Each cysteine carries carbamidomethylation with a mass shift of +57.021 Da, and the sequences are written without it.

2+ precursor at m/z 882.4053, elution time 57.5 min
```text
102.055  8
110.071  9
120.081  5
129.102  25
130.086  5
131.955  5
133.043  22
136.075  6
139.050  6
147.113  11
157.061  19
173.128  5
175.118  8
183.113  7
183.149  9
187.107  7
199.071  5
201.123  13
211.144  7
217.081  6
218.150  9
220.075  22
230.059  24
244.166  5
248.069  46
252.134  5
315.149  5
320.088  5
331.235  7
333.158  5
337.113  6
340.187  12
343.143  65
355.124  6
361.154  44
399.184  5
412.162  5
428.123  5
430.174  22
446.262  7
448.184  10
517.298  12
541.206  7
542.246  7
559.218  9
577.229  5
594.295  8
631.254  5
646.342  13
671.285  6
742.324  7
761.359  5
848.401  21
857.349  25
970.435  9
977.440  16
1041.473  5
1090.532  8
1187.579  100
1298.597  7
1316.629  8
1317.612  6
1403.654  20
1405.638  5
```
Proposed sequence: CSLSEPLESDEADLAK - 0.99
Modifications: only the fixed ones | Error: +1.7 ppm | Bond coverage: 14 of 15 | Species: Homo sapiens | Stretches of unproven order: C1-S2
Labelled peaks: 102.055 = imm(E); 129.102 = y1-H2O; 130.086 = y1-NH3; 133.043 = a1; 147.113 = y1; 183.149 = internal PL-CO; 199.071 = internal SE-H2O; 201.123 = y2-NH3; 211.144 = internal PL; 217.081 = internal SE; 218.150 = y2; 220.075 = a2; 230.059 = b2-H2O; 248.069 = b2; 331.235 = y3; 333.158 = a3; 340.187 = internal EPL; 343.143 = b3-H2O; 361.154 = b3; 430.174 = b4-H2O; 446.262 = y4; 448.184 = b4; 517.298 = y5; 542.246 = internal PLESD; 559.218 = b5-H2O; 577.229 = b5; 594.295 = y11²⁺; 646.342 = y6; 671.285 = internal PLESDE; 761.359 = y7; 848.401 = y8; 977.440 = y9; 1090.532 = y10; 1187.579 = y11; 1298.597 = y12-H2O; 1316.629 = y12; 1403.654 = y13

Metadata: organism=Homo sapiens. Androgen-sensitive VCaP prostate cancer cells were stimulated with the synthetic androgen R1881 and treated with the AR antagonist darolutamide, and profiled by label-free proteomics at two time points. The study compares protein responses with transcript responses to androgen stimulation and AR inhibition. Sample details: strain: VCaP; material: prostate cancer cell line. Digest: trypsin. Measured on Q Exactive Plus (HCD).